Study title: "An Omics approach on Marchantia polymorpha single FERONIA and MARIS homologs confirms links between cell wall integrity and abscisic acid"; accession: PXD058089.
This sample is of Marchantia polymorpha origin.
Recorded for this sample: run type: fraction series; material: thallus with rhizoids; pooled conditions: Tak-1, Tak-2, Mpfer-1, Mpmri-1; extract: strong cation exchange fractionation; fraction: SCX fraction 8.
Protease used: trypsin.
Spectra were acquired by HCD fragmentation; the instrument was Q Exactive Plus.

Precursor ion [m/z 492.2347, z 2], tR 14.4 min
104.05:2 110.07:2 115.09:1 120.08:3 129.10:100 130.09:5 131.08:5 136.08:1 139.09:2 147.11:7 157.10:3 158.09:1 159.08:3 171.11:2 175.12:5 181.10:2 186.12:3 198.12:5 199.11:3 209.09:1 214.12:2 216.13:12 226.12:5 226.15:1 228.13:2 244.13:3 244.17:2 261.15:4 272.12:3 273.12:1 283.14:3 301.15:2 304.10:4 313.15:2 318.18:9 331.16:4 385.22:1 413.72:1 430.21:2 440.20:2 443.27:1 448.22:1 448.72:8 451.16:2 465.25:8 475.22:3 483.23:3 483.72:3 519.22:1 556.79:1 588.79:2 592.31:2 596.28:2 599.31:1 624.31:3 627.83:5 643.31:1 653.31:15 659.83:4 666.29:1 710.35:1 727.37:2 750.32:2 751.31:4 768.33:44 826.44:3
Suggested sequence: SKDGMFGNK - high
PTMs: none
Molecular formula: C41H66N12O14S
Calculated mass: 982.4542 Da
Precursor mass error: +0.6 ppm
Share of listed intensity explained: 75%
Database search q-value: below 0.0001
Fragment matches:
147.11	y1
261.15	y2
318.18	y3
465.25	y4
596.28	y5
653.31	y6
768.33	y7
448.72	y8^2+
216.13	b2
331.16	b3
519.22	b5
666.29	b6
129.10	y1-H2O
130.09	y1-NH3
244.13	y2-NH3
301.15	y3-NH3
448.22	y4-NH3
750.32	y7-H2O
751.31	y7-NH3
440.20	y8-NH3^2+
198.12	b2-H2O
199.11	b2-NH3
313.15	b3-H2O
483.23	parent-H2O^2+
483.72	parent-NH3^2+
304.10	int DGM
451.16	int DGMF
104.05	Imm-M
120.08	Imm-F